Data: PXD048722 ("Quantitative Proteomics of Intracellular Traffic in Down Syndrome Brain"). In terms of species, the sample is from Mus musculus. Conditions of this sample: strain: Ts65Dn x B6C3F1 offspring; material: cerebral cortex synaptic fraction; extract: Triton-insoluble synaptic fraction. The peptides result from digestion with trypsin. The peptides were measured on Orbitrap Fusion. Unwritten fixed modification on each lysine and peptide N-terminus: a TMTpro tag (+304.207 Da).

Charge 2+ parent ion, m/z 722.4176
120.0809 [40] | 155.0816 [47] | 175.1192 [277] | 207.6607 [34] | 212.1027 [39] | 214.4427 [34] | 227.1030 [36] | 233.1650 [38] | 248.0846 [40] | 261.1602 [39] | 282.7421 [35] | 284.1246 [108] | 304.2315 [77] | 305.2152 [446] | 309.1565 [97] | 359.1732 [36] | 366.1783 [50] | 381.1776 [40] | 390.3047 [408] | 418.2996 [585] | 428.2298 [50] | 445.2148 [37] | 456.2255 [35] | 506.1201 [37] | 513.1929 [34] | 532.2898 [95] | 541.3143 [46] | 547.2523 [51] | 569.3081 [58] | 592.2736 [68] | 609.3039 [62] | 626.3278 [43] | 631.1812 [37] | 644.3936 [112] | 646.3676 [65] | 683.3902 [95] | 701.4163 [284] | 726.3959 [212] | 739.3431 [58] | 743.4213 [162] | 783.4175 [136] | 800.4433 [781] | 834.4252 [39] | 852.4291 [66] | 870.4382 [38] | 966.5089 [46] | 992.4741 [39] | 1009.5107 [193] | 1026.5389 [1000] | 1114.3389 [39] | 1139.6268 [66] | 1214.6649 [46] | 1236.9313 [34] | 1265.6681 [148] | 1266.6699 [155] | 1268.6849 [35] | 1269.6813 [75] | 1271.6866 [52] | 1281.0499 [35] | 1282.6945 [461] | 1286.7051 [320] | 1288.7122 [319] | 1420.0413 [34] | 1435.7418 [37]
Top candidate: LPEGPPNFLR (firm)
Modified residues: only the fixed ones; Elemental formula: C61[13C]7H107N15[15N]2O17; Precursor mass error: +0.0 ppm; Bond coverage: 5 of 9; Neutral mass: 1442.821 Da
Labelled peaks: 120.0809 imm(F); 155.0816 internal GP; 175.1192 y1; 212.1027 internal PN; 227.1030 internal PE; 233.1650 internal FL-28; 261.1602 internal FL; 284.1246 internal PEG; 305.2152 whole tag; 309.1565 internal PPN; 359.1732 internal PNF; 366.1783 internal GPPN; 381.1776 internal PEGP; 390.3047 a1; 418.2996 b1; 456.2255 internal PPNF; 532.2898 y4-17; 569.3081 internal PPNFL; 592.2736 internal PEGPPN; 644.3936 b3; 646.3676 y5; 701.4163 b4; 726.3959 y6-17; 743.4213 y6; 783.4175 y7-17; 800.4433 y7; 1009.5107 y9-17; 1026.5389 y9